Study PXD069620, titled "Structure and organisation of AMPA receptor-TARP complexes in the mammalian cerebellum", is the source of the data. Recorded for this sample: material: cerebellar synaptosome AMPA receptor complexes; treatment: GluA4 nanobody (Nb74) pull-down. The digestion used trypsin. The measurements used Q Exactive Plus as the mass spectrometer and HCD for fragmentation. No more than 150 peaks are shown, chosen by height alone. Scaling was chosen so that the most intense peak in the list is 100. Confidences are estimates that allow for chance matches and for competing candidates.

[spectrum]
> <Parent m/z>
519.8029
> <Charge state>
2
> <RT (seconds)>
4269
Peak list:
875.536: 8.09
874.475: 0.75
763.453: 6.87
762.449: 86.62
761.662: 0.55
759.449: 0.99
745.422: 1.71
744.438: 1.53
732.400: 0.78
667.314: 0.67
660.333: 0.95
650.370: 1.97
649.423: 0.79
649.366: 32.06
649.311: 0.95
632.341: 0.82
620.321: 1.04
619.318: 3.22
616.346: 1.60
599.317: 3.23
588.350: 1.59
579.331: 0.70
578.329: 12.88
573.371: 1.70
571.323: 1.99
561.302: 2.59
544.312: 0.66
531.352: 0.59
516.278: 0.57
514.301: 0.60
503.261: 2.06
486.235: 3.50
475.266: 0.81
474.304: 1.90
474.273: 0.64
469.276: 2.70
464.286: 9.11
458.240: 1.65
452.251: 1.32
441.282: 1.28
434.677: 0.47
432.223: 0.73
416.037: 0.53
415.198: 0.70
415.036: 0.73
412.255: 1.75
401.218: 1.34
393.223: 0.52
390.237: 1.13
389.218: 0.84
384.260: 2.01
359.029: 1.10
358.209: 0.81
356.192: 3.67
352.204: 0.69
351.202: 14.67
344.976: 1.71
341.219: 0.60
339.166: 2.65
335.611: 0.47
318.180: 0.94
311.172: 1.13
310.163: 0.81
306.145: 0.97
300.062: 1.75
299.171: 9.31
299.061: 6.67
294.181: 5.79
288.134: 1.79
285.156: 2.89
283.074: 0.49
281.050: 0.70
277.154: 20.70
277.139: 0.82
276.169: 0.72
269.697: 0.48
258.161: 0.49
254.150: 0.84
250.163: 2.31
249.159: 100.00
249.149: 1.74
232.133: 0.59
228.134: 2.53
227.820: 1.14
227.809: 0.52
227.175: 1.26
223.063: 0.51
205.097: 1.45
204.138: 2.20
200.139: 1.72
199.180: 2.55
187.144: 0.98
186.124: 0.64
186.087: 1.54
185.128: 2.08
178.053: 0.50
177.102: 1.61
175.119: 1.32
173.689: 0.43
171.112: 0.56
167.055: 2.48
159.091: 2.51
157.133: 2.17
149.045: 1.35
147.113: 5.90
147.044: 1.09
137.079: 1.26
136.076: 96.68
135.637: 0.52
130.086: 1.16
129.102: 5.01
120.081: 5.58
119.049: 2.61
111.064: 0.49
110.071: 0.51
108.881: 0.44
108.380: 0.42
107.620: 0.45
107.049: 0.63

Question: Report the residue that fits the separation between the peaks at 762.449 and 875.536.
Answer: They sit 113.087 apart, and that matches leucine or isoleucine (L/I) (residue mass 113.084).

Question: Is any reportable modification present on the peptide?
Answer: No, none.

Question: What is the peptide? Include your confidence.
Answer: YIIANLGFK (0.99)

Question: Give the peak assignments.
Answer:
| m/z | ion |
|---|---|
| 147.113 | y1 +K |
| 294.181 | y2 +F |
| 351.202 | y3 +G |
| 464.286 | y4 +L |
| 578.329 | y5 +N |
| 649.366 | y6 +A |
| 762.449 | y7 +I |
| 875.536 | y8 +I |
| 277.154 | b2 +YI |
| 390.237 | b3 +I |
| 745.422 | b7 |
| 129.102 | y1-H2O |
| 130.086 | y1-NH3 |
| 276.169 | y2-H2O |
| 561.302 | y5-NH3 |
| 632.341 | y6-NH3 |
| 874.475 | b8-H2O |
| 249.159 | a2 |
| 157.133 | internal IA-CO |
| 171.112 | internal LG |
| 177.102 | internal GF-CO |
| 185.128 | internal IA |
| 186.087 | internal AN |
| 199.180 | internal II-CO |
| 200.139 | internal NL-CO |
| 205.097 | internal GF |
| 227.175 | internal II |
| 228.134 | internal NL |
| 285.156 | internal NLG |
| 299.171 | internal IAN |
| 318.180 | internal LGF |
| 356.192 | internal ANLG |
| 412.255 | internal IIAN |
| 432.223 | internal NLGF |
| 120.081 | imm. F |
| 136.076 | imm. Y |
| 137.079 | imm. Y 13C |
| 250.163 | a2 13C |
| 352.204 | y3 13C |
| 579.331 | y5 13C |
| 650.370 | y6 13C |
| 763.453 | y7 13C |

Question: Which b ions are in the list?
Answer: b2, b3 and b7.

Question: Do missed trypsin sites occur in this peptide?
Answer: The peptide contains none.

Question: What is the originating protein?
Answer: Glutamate receptor (A0A480ECV5), residues 237 to 245 (not unique: other genes encoding it, 9).

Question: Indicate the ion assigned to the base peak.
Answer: The peak at m/z 249.159 comes from a2, that is, the first 2 residues (YI), charge 1+, minus CO.